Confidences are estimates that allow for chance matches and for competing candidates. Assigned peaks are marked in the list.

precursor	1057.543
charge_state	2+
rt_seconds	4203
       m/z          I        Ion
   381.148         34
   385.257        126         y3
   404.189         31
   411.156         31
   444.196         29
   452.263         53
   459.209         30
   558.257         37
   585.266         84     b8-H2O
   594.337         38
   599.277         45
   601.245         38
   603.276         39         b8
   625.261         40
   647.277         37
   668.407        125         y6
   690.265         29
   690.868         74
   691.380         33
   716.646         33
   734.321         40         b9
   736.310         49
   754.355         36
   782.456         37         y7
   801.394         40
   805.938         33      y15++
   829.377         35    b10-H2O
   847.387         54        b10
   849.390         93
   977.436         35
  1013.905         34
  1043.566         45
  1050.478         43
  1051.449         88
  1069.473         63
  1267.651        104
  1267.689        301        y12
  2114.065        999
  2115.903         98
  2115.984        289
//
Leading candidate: GASGSGSVMLPAGM[Oxidation]INPSVPIR, probability 90%
Mods: oxidation on M14 | Molecular formula: C89H152N26O29S2 | Calculated mass: 2113.0660 Da | Intensity explained: 25% | Bonds covered: 7 of 21 | From protein: Neurobeachin (NBEA, Q8NFP9) | Protein positions: 47-68 | Neutral mass: 2113.071 Da | Order not shown by the fragments: G1-S7, P11-I15, P17-V19, P20-R22

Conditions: The biological source of the sample is Homo sapiens. The sample: material: cerebral cortex; clinical group: chronic traumatic encephalopathy; extract: sarkosyl-insoluble fraction. The proteins had been digested by trypsin. The instrument was timsTOF Pro.